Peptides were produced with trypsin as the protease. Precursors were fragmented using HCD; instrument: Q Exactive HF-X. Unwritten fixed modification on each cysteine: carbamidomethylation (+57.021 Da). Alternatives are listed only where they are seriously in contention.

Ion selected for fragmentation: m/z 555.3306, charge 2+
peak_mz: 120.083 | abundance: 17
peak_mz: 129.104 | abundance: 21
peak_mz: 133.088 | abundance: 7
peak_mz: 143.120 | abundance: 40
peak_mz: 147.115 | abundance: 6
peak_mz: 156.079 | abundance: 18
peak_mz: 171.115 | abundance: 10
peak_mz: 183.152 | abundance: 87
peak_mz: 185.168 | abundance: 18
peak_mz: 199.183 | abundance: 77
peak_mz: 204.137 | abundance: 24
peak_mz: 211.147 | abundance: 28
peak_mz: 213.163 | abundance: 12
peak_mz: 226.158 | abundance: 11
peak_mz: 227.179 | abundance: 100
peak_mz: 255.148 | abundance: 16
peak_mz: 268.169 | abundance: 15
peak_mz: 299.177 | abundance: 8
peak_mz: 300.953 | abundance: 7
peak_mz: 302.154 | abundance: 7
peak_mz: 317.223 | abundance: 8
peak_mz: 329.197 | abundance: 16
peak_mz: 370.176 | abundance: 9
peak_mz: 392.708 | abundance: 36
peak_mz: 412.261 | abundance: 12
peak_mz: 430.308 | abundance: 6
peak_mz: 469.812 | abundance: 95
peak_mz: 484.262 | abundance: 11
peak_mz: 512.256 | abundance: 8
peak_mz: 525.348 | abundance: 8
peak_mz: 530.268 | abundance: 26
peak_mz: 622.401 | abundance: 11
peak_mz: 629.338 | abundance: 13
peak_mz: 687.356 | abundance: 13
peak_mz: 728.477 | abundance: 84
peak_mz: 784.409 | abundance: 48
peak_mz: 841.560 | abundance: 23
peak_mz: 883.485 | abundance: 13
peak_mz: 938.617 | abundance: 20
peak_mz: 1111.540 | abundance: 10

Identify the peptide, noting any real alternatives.
1. IIVPGFIDVH | probable
2. LIVPGFIDVH | unlikely
I/L variants: identical fragment masses.

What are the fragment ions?
120.083 = F immonium, 156.079 = y1, 199.183 = a2, 227.179 = b2, 255.148 = y2, 302.154 = int. PGF, 370.176 = y3, 392.708 = y7(2+), 530.268 = int. PGFID, 629.338 = int. PGFIDV, 687.356 = y6, 784.409 = y7, 883.485 = y8

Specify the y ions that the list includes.
y1, y2, y3, y6, y7 and y8.

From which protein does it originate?
N-acetylglucosamine-6-phosphate deacetylase (nagA, A0A2R7ZXS8, Carnobacterium divergens), residues 53 to 62; the same sequence is also encoded elsewhere (other genes: 2).

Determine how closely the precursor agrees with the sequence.
The error is +16.7 ppm relative to the theoretical m/z of 555.3213.

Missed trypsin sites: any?
Missed sites: 0.